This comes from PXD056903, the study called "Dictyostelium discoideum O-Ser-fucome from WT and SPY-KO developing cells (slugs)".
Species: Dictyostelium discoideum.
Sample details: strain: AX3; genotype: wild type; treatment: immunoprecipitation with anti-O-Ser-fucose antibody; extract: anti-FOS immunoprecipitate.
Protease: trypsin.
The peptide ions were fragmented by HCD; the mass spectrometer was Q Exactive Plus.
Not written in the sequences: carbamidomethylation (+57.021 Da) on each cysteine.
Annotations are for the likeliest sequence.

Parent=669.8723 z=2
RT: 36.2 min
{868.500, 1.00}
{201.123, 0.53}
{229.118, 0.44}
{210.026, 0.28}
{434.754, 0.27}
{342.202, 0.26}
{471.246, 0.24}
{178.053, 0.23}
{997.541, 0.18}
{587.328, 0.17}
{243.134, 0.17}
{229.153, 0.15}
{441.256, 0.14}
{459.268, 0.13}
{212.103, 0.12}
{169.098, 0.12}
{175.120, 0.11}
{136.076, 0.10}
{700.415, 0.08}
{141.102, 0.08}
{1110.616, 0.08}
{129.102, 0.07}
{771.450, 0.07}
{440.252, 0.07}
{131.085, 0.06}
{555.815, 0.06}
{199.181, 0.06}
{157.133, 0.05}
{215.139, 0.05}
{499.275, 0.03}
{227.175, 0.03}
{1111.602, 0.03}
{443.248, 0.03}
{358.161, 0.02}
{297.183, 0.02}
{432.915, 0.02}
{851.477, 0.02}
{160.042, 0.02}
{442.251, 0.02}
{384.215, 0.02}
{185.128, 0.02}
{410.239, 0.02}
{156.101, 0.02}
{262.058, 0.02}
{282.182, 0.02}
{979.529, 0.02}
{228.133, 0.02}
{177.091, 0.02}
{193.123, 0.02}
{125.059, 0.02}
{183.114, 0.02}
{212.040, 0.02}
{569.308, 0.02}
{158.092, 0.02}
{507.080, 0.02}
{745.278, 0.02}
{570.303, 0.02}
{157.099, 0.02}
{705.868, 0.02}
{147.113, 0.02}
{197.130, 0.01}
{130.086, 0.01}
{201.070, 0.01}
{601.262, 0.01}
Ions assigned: 175.120 y1+, 459.268 y4+, 587.328 y5+, 700.415 y6+, 771.450 y7+, 868.500 y8+, 434.754 y8++, 997.541 y9+, 499.275 y9++, 1110.616 y10+, 555.815 y10++, 229.118 b2+, 342.202 b3+, 471.246 b4+, 158.092 y1-NH3+, 441.256 y4-H2O+, 570.303 y5-NH3+, 851.477 y8-NH3+, 979.529 y9-H2O+, 201.123 a2+, 443.248 a4+, 141.102 internal-PA-CO, 157.133 internal-AI-CO, 169.098 internal-PA, 185.128 internal-AI, 199.181 internal-II-CO, 215.139 internal-IE-CO, 227.175 internal-II, 228.133 internal-NL, 243.134 internal-IE, 282.182 internal-PAI, 410.239 internal-PAIQ
Assignment: DIIEPAIQGNLR [99%]
Mods: none
Chemical formula: C58H99N17O19
Calculated mass: 1337.7303 Da
Mass error: -0.2 ppm
Matched intensity: 75%
Taxon: Dictyostelium discoideum
Neutral mass: 1337.730 Da